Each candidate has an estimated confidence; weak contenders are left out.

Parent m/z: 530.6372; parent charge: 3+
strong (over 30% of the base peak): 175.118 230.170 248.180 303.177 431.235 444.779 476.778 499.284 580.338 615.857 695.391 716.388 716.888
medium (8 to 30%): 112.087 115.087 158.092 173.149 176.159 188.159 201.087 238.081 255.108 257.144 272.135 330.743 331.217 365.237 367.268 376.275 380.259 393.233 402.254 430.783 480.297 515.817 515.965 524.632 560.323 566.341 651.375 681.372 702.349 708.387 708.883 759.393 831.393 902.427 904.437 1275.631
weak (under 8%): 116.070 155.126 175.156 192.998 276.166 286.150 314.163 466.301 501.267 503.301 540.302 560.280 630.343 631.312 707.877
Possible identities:
1. [TMT6plex]-TK[TMT6plex]AEAAEAANR (0.99)
Modifications: a TMT 6/10/11-plex tag on the N-terminus and a TMT 6/10/11-plex tag on K2 | Calculated monoisotopic mass: 1588.8939 Da | Precursor mass error: -2.6 ppm | Share of listed intensity explained: 43% | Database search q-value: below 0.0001 | Residues whose order the peaks leave open: none
Fragment assignments: 230.170 tag ion, 175.118 y1, 580.338 b7 2+, 615.857 b8 2+, 444.779 b4 2+, 431.235 y4, 515.817 b6 2+, 480.297 b5 2+, 158.092 y1-NH3, 524.632 prec-H2O 3+, 702.349 y7, 112.087 imm. R-NH3, 272.135 y2-NH3, 651.375 b9 2+, 380.259 b3 2+, 902.427 y9, 831.393 y8, 331.217 b1, 631.312 y6, 630.343 y10 2+, 560.280 y5

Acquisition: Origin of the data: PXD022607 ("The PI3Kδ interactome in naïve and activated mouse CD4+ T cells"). Biological source: Mus musculus. Conditions of this sample: material: CD4+ T cell blasts; extract: streptavidin affinity purification; mixed: p110δ-AviTag vs control pull-down, unstimulated vs TCR-stimulated. The peptides come from proteins digested with trypsin. The instrument was Q Exactive Plus, and the fragmentation method was HCD.